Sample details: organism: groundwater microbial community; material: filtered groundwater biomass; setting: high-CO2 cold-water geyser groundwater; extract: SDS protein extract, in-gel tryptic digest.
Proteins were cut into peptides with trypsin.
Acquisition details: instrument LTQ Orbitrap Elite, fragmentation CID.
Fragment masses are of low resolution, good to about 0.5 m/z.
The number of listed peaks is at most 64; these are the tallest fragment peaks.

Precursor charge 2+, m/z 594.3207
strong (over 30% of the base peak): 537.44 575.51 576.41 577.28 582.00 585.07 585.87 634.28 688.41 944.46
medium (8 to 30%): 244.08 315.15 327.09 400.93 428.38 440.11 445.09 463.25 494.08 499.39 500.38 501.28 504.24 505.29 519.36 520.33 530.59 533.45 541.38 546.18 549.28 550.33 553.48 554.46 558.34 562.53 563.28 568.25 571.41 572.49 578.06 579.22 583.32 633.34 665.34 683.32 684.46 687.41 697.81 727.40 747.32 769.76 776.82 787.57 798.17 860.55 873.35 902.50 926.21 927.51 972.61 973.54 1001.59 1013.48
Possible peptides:
1. ADVDVIM[Oxidation]IAPK: 99%
Mods: oxidation on M7
Chemical formula: C52H90N12O17S
Theoretical neutral mass: 1186.6268 Da
Matched intensity: 29%
Bonds covered: 8 of 10
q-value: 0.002
Marked peaks: 244.08 = y2, 315.15 = y3, 428.38 = y4, 500.38 = b5, 575.51 = y5, 585.07 = p-H2O 2+, 688.41 = y6, 787.57 = y7, 873.35 = b8, 902.50 = y8, 944.46 = b9, 1001.59 = y9